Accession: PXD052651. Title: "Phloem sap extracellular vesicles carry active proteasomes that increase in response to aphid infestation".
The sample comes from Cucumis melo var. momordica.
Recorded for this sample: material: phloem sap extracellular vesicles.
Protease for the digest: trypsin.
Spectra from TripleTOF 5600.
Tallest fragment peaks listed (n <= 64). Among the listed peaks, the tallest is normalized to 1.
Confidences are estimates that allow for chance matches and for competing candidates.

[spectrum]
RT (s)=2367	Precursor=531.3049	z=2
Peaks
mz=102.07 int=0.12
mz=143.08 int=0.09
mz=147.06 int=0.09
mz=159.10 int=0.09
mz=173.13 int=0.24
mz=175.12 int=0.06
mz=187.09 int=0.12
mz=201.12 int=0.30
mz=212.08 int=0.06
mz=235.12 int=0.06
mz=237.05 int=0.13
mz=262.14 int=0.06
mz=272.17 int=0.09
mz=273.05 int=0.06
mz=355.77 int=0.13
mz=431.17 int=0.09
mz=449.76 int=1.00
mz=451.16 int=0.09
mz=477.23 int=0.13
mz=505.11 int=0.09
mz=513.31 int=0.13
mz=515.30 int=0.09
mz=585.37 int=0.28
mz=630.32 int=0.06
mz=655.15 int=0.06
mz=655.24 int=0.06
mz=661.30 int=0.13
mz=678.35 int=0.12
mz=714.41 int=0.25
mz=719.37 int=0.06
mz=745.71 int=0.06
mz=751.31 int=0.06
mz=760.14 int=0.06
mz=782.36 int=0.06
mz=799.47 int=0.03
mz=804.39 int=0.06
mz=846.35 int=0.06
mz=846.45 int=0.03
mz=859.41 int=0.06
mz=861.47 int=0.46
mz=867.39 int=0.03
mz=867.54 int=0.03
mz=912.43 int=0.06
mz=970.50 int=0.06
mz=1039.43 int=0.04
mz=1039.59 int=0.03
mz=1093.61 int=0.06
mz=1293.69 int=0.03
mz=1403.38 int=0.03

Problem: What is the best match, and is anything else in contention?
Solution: {"SLFESLIPR": "high"}

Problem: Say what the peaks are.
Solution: 861.47 [y7] | 201.12 [b2] | 585.37 [y5] | 714.41 [y6] | 173.13 [a2] | 477.23 [b4] | 272.17 [y2] | 175.12 [y1]

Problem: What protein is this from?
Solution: Programmed cell death protein 4-like (E6C27_scaffold80G001350, A0A5A7UHI7), residues 381 to 389 (shared; other genes: 1).

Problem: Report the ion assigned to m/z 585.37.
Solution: Ion y5 is the peak at m/z 585.37: the last 5 residues (SLIPR), charge 1+.